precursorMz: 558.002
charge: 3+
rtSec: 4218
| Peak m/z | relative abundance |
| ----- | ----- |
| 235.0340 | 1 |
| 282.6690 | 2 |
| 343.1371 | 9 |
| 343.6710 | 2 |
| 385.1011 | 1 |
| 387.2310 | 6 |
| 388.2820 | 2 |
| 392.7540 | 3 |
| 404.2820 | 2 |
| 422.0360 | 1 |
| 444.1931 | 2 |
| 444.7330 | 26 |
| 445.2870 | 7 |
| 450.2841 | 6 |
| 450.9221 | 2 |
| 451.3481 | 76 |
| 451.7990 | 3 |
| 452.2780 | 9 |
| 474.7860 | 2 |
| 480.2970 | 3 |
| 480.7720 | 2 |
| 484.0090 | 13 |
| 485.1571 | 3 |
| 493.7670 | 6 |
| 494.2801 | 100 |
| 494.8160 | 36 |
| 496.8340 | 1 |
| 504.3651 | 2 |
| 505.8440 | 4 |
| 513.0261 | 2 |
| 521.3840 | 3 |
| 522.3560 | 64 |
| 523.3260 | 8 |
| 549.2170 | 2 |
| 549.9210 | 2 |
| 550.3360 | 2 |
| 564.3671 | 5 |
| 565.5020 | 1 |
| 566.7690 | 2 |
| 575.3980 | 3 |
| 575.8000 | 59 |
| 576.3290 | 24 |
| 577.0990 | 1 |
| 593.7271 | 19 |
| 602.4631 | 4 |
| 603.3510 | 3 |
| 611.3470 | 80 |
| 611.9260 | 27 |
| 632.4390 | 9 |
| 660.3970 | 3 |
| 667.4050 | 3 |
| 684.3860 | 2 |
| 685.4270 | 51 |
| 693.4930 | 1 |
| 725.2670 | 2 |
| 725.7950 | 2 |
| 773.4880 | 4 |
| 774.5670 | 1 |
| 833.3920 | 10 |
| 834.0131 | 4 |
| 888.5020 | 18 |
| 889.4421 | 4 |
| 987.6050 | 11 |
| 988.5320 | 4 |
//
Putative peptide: (tmtpro)-VAGAGLDVYAK(tmtpro), probability 99%
PTMs: a TMTpro tag on the N-terminus and a TMTpro tag on K11
Monoisotopic mass: 1670.9853 Da
Intensity explained: 21%
Cleavages seen: 6 of 10
Observed mass: 1670.984 Da
Peaks accounted for:
mz,ion
392.7540,y4^2+
404.2820,b1
504.3651,a3
522.3560,y2
660.3970,b5
667.4050,y3-H2O
685.4270,y3
773.4880,b6
888.5020,b7
987.6050,b8

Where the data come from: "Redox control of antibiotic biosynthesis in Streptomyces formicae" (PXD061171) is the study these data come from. Sample: Streptomyces formicae. The protease here was trypsin. MS2 spectra: CID, acquired on Orbitrap Eclipse.